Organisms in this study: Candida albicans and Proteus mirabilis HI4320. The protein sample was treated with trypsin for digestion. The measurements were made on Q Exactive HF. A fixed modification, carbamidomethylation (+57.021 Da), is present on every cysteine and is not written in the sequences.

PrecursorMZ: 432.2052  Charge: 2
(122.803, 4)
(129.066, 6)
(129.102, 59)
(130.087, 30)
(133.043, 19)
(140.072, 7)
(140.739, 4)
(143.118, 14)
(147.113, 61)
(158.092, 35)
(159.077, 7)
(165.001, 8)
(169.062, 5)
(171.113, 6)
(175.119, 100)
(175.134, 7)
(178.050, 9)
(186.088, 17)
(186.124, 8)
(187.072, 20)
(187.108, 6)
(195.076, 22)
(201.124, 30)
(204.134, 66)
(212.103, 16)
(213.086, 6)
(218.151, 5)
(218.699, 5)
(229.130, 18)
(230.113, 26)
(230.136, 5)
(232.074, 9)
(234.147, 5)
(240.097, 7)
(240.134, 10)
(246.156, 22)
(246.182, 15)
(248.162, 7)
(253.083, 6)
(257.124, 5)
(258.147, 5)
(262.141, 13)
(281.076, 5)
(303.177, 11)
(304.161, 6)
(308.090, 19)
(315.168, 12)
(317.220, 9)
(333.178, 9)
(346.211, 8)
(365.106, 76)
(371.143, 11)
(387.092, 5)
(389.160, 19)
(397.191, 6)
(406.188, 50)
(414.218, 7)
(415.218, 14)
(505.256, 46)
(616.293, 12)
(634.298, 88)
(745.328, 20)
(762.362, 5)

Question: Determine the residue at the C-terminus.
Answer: Arginine, R.

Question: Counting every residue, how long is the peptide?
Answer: Number of residues: 7.

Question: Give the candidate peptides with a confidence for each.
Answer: TQEVCAR
Estimated confidence: near certain, 99%

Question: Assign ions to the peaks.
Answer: 175.12 = y1, 246.16 = y2, 406.19 = y3, 505.26 = y4, 634.30 = y5, 762.36 = y6, 230.11 = b2, 158.09 = y1-17, 229.13 = y2-17, 389.16 = y3-17, 616.29 = y5-18, 745.33 = y6-17, 212.10 = b2-18, 213.09 = b2-17, 133.04 = imm C(cam)